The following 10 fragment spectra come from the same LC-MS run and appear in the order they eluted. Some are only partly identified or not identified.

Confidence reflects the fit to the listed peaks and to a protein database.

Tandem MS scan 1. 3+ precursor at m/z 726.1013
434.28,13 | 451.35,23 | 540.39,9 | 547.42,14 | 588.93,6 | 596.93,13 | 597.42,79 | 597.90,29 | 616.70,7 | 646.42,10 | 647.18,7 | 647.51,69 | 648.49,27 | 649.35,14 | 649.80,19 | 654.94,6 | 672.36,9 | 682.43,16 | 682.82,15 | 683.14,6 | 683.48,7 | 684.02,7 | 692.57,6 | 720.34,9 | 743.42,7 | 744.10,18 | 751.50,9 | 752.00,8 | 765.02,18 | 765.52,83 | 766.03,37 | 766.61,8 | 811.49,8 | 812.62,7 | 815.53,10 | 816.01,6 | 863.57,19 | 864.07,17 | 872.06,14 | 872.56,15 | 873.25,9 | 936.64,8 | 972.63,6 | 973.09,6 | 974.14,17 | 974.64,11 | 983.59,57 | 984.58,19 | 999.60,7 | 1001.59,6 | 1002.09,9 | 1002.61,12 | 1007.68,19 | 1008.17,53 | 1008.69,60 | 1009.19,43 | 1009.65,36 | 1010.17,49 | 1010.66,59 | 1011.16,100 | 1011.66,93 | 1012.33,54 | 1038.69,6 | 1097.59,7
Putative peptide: (+304.21)-EITYGN(+0.98)NK(+304.21)PVK(+304.21)
Conf.: 0.80
Lower-ranked matches: (+304.21)-EITYGNN(+0.98)K(+304.21)PVK(+304.21) [0.20]
The doubt is over which residue is modified.
Annotated peaks for the first candidate:
b(1)	434.28
y(1)	451.35
b(7)-H2O 2+ or y(4) 2+	540.39
b(2)	547.42
y(5) 2+	597.42
y(3)	647.51
y(6) 2+	654.94
precursor-H2O 3+	720.34
y(8) 2+	765.02
b(4)	811.49
y(9) 2+	815.53
y(10) 2+	872.06
b(6)	983.59
b(6) isotope	984.58
b(7)	1097.59

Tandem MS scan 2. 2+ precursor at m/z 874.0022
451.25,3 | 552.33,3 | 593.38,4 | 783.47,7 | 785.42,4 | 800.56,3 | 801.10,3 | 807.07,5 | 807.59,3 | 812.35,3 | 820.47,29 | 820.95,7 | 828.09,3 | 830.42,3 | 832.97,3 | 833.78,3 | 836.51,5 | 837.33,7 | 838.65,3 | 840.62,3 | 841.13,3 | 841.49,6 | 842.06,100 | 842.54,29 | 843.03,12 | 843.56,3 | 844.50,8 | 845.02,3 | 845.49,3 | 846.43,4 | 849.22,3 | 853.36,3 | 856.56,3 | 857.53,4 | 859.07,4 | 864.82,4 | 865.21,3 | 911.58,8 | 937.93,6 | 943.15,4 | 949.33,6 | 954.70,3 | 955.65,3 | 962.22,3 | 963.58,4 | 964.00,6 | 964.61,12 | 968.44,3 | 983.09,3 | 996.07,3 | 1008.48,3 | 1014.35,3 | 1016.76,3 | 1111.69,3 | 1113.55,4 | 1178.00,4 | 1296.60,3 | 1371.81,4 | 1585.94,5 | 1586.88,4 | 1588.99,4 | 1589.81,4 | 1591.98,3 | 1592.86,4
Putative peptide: (+304.21)-AM(+15.99)LSLGAGSSTK(+304.21)
Conf.: 0.65
Annotated peaks:
y(1)	451.25
y(2)	552.33
y(5)	783.47
y(7)	911.58
b(7)	964.61
y(9)	1111.69
b(11)	1296.60
y(11)	1371.81

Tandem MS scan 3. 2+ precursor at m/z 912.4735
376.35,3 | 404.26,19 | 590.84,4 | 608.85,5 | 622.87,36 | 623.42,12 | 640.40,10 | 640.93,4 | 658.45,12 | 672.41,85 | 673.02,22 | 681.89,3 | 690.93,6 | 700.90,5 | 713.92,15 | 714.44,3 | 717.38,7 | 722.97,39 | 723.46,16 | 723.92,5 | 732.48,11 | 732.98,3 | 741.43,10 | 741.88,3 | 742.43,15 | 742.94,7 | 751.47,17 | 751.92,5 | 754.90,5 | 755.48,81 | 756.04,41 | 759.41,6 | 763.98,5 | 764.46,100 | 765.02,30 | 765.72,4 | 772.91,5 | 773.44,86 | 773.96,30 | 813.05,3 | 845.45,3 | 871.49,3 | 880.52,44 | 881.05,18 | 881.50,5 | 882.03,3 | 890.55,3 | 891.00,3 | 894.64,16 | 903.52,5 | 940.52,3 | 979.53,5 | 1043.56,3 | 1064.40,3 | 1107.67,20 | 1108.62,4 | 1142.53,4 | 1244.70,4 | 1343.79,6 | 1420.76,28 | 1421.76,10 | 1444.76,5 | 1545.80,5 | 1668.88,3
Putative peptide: (+304.21)-VPMM(+15.99)SLQHVTTPY
Conf.: 0.60
Lower-ranked matches: (+304.21)-VPM(+15.99)MSLQHVTTPY [0.40]
The doubt is over which residue is modified.
Annotated peaks for the first candidate:
a(1)	376.35
b(1)	404.26
b(8) 2+	622.87
b(9) 2+	672.41
y(6)	717.38
b(10) 2+	722.97
a(4)	751.47
b(11) 2+	773.44
y(7)	845.45
precursor-H2O 2+	903.52
y(8)-H2O	940.52
b(6)	979.53
b(7)	1107.67
b(7) isotope	1108.62
b(8)	1244.70
b(9)	1343.79
y(12)	1420.76
y(12) isotope	1421.76
b(10)	1444.76
b(11)	1545.80

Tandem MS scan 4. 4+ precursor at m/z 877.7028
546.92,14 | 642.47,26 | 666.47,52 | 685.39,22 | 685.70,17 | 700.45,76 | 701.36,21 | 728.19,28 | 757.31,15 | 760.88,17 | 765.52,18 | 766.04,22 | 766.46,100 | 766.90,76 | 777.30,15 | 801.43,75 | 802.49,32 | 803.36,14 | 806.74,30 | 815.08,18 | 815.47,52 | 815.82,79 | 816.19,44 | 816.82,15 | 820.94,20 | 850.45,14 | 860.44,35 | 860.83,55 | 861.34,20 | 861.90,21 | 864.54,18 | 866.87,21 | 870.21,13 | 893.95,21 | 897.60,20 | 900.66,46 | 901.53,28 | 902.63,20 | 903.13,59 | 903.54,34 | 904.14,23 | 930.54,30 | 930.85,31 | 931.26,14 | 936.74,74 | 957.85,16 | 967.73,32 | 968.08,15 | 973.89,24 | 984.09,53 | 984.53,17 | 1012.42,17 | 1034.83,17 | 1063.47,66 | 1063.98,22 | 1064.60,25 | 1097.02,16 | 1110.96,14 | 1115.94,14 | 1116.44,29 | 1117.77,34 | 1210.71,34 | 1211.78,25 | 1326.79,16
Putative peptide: (+304.21)-WETSFNHK(+304.21)GTQEQDFYVTPETVVR as its M+1 isotope
Conf.: 0.40
Lower-ranked matches: (+304.21)-WETSFN(+0.98)HK(+304.21)GTQEQDFYVTPETVVR [0.05]
Annotated peaks for the first candidate:
b(12) 3+	685.70
y(6)	700.45
y(6) isotope	701.36
b(14) 3+	766.46
y(7)	801.43
y(7) isotope	802.49
b(15) 3+	815.82
y(8)	900.66
y(8) isotope	901.53
b(17) 3+	903.13
b(18) 3+	936.74
y(9)	1063.47
y(10)	1210.71
y(10) isotope	1211.78

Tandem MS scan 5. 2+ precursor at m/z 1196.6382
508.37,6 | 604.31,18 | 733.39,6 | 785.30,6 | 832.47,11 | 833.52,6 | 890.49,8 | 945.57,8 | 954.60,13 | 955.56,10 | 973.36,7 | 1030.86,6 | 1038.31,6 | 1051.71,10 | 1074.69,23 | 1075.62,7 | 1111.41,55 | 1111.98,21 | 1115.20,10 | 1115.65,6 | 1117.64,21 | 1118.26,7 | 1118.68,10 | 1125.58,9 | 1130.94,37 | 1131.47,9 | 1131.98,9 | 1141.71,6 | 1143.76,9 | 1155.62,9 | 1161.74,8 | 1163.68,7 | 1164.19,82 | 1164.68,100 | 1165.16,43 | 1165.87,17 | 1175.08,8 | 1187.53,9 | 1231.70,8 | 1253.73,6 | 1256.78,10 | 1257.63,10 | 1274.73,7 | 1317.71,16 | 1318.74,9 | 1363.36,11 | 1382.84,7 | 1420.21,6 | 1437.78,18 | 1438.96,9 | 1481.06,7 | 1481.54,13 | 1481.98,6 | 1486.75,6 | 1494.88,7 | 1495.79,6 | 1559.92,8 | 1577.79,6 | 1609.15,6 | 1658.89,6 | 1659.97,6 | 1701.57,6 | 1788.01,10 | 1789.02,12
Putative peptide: (+304.21)-SPDEVLESIYGLM(+15.99)EGK(+304.21) as its M+1 isotope
Conf.: 0.99
PTMs: a TMTpro tag on the N-terminus, oxidation on M13 and a TMTpro tag on K16 | Species: Macaca mulatta | Order not fixed by the main ion series: S1-D3, L12-E14, G15-K16
Annotated peaks:
y(2)	508.37
b(3)	604.31
b(4)	733.39
b(5)	832.47
b(5) isotope	833.52
b(6)	945.57
y(6)	954.60
y(6) isotope	955.56
b(7)	1074.69
b(7) isotope	1075.62
y(7)	1117.64
b(8)	1161.74
b(9)-H2O	1256.78
b(9)	1274.73
y(9)	1317.71
y(9) isotope	1318.74
b(10)	1437.78
b(10) isotope	1438.96
b(11)	1494.88
b(11) isotope	1495.79
y(11)	1559.92
y(12)	1658.89
y(12) isotope	1659.97
y(13)	1788.01
y(13) isotope	1789.02

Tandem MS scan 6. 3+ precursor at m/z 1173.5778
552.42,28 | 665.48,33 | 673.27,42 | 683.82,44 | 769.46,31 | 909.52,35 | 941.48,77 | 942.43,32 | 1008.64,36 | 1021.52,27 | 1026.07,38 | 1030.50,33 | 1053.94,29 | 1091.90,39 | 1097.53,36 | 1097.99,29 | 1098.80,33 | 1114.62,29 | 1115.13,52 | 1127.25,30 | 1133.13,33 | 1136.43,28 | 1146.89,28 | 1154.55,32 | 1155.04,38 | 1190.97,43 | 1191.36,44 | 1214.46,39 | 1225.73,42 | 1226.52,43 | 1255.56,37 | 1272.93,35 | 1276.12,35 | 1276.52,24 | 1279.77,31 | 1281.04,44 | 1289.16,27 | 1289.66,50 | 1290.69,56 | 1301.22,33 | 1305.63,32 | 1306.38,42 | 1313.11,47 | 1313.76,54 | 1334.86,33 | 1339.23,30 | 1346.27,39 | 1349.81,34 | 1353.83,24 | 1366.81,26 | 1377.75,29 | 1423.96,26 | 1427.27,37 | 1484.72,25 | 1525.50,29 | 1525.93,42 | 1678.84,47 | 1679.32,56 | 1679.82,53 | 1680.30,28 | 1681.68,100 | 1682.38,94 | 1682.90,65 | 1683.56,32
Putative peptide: (+304.21)-RSTYLGDWYSVNWMEDSDVEDLTK(+304.21) as its M+1 isotope
Conf.: 0.30
Lower-ranked matches: (+304.21)-R(+0.98)STYLGDWYSVNWMEDSDVEDLTK(+304.21) [0.10]
Either deamidation, or the instrument picked a heavier isotope.
Annotated peaks for the first candidate:
y(2)	552.42
y(3)	665.48
y(5)	909.52
y(6)	1008.64
b(16) 2+	1154.55
b(18) 2+	1255.56
y(20) 2+	1353.83
b(21) 2+	1427.27

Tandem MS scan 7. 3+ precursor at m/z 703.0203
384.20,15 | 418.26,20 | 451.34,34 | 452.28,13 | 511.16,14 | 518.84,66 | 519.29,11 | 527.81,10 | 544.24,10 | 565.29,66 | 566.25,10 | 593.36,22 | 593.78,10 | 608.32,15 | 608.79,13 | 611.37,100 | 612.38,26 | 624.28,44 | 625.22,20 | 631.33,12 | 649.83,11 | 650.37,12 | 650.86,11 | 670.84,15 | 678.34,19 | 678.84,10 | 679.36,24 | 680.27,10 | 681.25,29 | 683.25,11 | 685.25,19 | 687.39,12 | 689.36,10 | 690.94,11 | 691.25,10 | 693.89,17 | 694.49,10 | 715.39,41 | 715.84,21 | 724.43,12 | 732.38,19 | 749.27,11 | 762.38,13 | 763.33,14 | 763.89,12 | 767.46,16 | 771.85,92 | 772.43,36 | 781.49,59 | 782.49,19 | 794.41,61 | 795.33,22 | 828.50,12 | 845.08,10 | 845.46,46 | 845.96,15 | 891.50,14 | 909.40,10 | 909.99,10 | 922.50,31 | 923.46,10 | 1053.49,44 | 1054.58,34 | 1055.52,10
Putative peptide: (+304.21)-FSR(+0.98)ASSIMDELFQDR
Conf.: 0.90
PTMs: a TMTpro tag on the N-terminus and citrullination on R3 | Mass error: +0.7 ppm | Species: Macaca mulatta | Order not fixed by the main ion series: S2-A4, S5-I7, D14-R15
Annotated peaks:
b(4) 2+	384.20
y(3)	418.26
y(4)	565.29
y(4) isotope	566.25
b(8) 2+	593.36
b(9) 2+	650.86
y(11) 2+	670.84
y(5)	678.34
b(3)-NH3	679.36
b(3)-NH3 isotope	680.27
b(10) 2+	715.39
b(4)	767.46
b(11) 2+	771.85
y(14) 2+	828.50
b(12) 2+	845.46
b(13) 2+	909.40
y(7)	922.50
y(8)	1053.49

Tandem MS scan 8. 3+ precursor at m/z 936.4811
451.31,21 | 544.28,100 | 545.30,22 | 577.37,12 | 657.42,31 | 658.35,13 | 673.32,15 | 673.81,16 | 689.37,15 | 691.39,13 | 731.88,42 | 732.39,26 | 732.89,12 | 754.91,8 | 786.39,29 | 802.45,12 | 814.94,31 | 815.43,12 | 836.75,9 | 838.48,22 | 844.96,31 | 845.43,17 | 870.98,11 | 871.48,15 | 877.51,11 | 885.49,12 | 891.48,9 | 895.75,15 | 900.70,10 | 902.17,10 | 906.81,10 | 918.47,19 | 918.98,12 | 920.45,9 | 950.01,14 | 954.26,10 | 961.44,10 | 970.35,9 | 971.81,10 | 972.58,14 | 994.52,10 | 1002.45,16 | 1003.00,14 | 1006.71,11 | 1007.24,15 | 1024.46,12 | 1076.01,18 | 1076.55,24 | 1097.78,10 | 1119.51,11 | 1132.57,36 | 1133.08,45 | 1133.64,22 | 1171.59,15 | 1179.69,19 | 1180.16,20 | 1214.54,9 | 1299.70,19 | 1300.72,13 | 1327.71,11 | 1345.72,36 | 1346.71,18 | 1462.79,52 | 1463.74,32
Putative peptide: (+304.21)-ASEVFVSFQYPEFSVELPNTGR
Conf.: 0.99
PTMs: a TMTpro tag on the N-terminus | Mass error: +2.7 ppm | Order not fixed by the main ion series: A1-V4, V6-F8, P11-E12, P18-R22
Annotated peaks:
y(5)	544.28
y(5) isotope	545.30
y(6)	657.42
y(6) isotope	658.35
y(12) 2+	673.81
b(4)	691.39
b(10) 2+	731.88
y(13) 2+	754.91
y(7)	786.39
b(5)	838.48
b(12) 2+	844.96
y(8)	885.49
b(13) 2+	918.47
y(9)	972.58
b(16) 2+	1076.01
y(10)	1119.51
b(17) 2+	1132.57
b(8)	1171.59
b(9)	1299.70
b(9) isotope	1300.72
y(12)-H2O	1327.71
y(12)	1345.72
y(12) isotope	1346.71
b(10)	1462.79
b(10) isotope	1463.74

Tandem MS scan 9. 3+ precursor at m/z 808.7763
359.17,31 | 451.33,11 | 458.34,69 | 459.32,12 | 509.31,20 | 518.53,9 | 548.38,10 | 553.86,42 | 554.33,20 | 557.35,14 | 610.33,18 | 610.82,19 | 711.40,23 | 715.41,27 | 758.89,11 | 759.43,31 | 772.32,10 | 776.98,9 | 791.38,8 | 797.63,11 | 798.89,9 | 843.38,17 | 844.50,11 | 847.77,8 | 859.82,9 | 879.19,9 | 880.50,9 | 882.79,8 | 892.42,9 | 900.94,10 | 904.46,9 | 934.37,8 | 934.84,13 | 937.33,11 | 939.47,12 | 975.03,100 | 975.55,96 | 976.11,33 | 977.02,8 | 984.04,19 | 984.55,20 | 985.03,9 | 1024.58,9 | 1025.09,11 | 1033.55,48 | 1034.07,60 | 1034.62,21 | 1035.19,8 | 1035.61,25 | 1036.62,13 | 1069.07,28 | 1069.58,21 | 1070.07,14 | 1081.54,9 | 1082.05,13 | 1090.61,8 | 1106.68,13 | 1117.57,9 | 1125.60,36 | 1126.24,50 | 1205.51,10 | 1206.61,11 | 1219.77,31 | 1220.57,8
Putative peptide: (+304.21)-STQSLTLAIDSC(+57.02)QGTVVALR
Conf.: 0.90
PTMs: a TMTpro tag on the N-terminus and carbamidomethylation on C12 | Mass error: +2.3 ppm | Order not fixed by the main ion series: S1-L7, G14-T15
Annotated peaks:
y(3)	359.17
y(4)	458.34
y(4) isotope	459.32
b(8) 2+	553.86
y(5)	557.35
b(11) 2+	711.40
y(7)	715.41
b(12) 2+	791.38
y(8)	843.38
y(8) isotope	844.50
b(6)-H2O	904.46
b(15) 2+	934.84
b(16)-H2O 2+	975.03
b(16) 2+	984.04
b(17) 2+	1033.55
b(7)	1035.61
b(7) isotope	1036.62
b(18) 2+	1069.07
y(10)	1090.61
b(8)	1106.68
b(19) 2+	1125.60
y(11)	1205.51
b(9)	1219.77

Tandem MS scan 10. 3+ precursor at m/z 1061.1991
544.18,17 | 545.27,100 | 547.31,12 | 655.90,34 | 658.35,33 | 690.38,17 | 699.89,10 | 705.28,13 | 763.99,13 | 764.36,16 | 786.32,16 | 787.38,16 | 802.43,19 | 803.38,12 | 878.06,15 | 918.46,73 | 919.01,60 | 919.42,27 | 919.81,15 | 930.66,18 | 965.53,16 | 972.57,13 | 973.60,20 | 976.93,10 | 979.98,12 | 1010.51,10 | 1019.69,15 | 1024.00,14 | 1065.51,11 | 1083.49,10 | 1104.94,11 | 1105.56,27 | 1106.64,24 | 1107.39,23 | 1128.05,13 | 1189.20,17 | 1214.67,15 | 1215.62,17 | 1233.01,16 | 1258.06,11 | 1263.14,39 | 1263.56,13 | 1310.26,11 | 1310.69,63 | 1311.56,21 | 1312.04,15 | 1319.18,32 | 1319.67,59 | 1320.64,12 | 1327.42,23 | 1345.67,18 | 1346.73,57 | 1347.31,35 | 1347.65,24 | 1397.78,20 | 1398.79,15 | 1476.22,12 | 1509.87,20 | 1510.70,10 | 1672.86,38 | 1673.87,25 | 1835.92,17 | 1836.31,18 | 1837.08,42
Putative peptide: (+304.21)-EIMASEVFVSFQYPEFSVELPN(+0.98)TGR
Conf.: 0.40
Annotated peaks:
y(5)	545.27
b(2)	547.31
b(9) 2+	655.90
y(6)	658.35
y(7)	787.38
b(13) 2+	918.46
b(6)	965.53
y(9)	973.60
b(16) 2+	1104.94
b(18)-H2O 2+	1189.20
b(20)-H2O 2+	1310.26
b(9)	1310.69
b(9) isotope	1311.56
b(20) 2+	1319.18
y(12)	1346.73
b(10)	1397.78
b(10) isotope	1398.79
y(13)	1509.87
y(13) isotope	1510.70
b(12)	1672.86
b(12) isotope	1673.87
b(13)	1835.92

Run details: The sample was obtained from Macaca mulatta. Adult male rhesus macaques consumed daily THC edibles with stepwise dose increases, then stopped THC; each animal served as its own control. Seminal fluid was sampled before THC, at moderate and heavy THC doses, and after discontinuation, and compared by TMT quantitative proteomics. The sample: run type: fraction series; material: seminal fluid; mixed conditions: pre-THC, moderate THC, heavy THC and post-discontinuation samples plus pooled reference. The proteins had been digested by trypsin. Acquisition instrument: Orbitrap Fusion. Fragments were measured at unit resolution, so match them within 0.5 m/z.